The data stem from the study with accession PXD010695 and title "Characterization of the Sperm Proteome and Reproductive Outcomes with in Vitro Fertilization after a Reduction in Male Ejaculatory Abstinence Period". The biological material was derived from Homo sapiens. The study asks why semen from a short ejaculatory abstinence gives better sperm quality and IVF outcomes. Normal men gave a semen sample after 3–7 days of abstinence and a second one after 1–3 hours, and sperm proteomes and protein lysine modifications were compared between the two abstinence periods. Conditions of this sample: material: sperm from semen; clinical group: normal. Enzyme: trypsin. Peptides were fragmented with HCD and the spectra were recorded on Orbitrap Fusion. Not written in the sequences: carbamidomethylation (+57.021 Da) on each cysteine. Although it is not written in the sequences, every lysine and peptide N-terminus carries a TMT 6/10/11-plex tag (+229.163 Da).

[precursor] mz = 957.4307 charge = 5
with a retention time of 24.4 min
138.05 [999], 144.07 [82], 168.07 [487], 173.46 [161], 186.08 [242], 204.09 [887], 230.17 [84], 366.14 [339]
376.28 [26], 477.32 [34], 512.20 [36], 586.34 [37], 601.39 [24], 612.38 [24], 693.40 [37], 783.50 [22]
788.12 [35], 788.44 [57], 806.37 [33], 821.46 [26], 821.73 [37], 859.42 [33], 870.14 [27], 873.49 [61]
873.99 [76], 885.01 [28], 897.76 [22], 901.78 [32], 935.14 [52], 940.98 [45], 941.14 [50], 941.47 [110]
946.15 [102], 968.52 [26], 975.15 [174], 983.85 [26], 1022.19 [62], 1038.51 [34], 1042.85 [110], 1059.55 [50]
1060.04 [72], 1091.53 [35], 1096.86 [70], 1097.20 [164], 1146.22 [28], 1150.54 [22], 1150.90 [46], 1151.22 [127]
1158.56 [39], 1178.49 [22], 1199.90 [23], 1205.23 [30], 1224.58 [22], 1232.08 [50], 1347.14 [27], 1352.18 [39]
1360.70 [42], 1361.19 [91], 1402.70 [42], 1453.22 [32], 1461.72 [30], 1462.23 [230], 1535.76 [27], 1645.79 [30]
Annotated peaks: oxonium HexNAc fragment 138.05, oxonium HexNAc fragment 144.07, oxonium HexNAc-2H2O 168.07, oxonium HexNAc-H2O 186.08, oxonium HexNAc 204.09, intact tag 230.17, oxonium HexHexNAc 366.14, y1 376.28, y2 477.32, oxonium HexHexNAcFuc 512.20, y4 693.40, y5 821.46, y10++ 873.49, y10++ isotope 873.99, y6 968.52, Y1+++ 975.15, Y2+++ 1042.85, y13++ 1059.55, y13++ isotope 1060.04, Y2+Fuc+++ 1091.53, Y3+++ 1096.86, Y3+++ isotope 1097.20, Y4+++ 1150.90, Y0++ 1360.70, Y0++ isotope 1361.19, b9-H2O 1461.72, Y1++ 1462.23
Suggested sequence: NGSDCPDKFCLFQSETK with an N-glycan of about 2061 Da, composition not settled, taking the precursor as the M+2 isotope peak
Confidence: good
Measured neutral mass: 4782.117 Da